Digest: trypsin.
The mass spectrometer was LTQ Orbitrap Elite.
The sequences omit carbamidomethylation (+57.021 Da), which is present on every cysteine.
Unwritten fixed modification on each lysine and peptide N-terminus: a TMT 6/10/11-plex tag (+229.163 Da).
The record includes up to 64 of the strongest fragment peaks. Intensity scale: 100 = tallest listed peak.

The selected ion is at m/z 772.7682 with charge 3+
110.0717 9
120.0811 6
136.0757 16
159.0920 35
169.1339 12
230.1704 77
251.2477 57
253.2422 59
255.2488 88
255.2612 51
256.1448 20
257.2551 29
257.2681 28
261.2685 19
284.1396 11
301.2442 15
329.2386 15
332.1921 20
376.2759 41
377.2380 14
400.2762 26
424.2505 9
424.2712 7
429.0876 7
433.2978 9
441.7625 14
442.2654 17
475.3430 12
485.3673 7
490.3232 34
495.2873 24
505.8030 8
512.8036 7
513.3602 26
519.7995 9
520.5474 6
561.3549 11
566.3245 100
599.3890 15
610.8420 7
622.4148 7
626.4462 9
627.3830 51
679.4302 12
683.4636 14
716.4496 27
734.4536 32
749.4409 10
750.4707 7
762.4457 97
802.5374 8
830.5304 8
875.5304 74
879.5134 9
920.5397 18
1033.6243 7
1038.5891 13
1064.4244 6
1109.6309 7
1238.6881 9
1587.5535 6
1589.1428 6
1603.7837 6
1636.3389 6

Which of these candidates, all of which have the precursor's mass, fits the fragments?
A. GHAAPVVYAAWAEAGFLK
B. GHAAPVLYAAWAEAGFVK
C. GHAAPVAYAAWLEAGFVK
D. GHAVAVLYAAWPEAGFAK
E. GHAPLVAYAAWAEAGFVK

Result: B, GHAAPVLYAAWAEAGFVK.

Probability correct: 0.99
Fragment matches: imm(H) (110.0717), imm(F) (120.0811), imm(Y) (136.0757), imm(W) (159.0920), whole tag (230.1704), b5++ (332.1921), y1 (376.2759), b2 (424.2505), y2 (475.3430), b3 (495.2873), b8++ (519.7995), b4 (566.3245), y3 (622.4148), y4 (679.4302), a6 (734.4536), y5 (750.4707), b6 (762.4457), b7 (875.5304), y6 (879.5134), b8 (1038.5891), b9 (1109.6309)